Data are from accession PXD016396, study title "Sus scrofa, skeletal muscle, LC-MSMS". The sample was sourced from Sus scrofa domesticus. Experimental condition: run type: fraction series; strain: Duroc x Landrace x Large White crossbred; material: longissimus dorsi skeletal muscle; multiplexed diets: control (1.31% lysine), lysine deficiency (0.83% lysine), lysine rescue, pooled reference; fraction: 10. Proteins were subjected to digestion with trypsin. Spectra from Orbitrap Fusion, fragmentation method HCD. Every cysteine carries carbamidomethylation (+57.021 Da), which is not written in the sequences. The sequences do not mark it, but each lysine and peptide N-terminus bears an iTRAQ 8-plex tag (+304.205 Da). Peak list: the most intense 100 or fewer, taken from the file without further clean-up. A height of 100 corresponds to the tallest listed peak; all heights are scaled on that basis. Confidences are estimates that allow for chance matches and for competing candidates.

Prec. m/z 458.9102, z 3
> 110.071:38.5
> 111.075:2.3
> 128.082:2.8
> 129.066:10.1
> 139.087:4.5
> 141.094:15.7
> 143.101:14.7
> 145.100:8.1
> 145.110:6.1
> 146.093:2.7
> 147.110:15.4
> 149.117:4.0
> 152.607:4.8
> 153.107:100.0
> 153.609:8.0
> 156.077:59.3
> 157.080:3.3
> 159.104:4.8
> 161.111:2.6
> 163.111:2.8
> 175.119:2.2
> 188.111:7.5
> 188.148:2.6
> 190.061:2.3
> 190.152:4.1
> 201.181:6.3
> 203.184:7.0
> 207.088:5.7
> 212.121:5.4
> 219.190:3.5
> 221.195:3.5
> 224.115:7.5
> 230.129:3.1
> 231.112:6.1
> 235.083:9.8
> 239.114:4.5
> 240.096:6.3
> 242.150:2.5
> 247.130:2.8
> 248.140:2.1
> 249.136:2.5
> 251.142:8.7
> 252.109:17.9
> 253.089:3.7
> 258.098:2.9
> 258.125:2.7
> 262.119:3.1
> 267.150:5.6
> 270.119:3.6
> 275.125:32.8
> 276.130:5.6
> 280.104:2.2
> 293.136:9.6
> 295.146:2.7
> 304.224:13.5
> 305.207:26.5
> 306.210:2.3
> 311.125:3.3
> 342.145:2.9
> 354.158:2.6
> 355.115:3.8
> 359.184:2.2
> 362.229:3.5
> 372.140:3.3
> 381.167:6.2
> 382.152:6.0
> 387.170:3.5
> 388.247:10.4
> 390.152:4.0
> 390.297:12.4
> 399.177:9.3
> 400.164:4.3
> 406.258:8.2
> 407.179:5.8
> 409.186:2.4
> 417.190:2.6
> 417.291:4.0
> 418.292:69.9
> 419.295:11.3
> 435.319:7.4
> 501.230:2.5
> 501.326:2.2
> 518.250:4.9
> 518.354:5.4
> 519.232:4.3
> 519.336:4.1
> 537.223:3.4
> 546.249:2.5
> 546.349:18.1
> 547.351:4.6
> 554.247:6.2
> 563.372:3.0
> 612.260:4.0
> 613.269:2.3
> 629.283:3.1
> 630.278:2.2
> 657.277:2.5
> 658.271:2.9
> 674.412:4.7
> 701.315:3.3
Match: LQQFFNHH
Confidence: confident
Mods: only the fixed ones | Calculated mass: 1373.7147 Da | Precursor mass error: -4.3 ppm | Residues whose order the peaks leave open: none
Peak annotations: 418.292 -> b1, 156.077 -> y1, 110.071 -> imm H, 275.125 -> y2-H2O, 546.349 -> b2, 390.297 -> a1, 419.295 -> b1 iso1, 293.136 -> y2, 399.177 -> int(FNH), 554.247 -> y4, 407.179 -> y3, 276.130 -> y2-H2O iso1, 518.354 -> a2, 674.412 -> b3, 547.351 -> b2 iso1, 390.152 -> y3-NH3, 537.223 -> y4-NH3, 157.080 -> y1 iso1, 701.315 -> y5, 546.249 -> int(FFNH), 409.186 -> int(FFN), 111.075 -> imm H iso1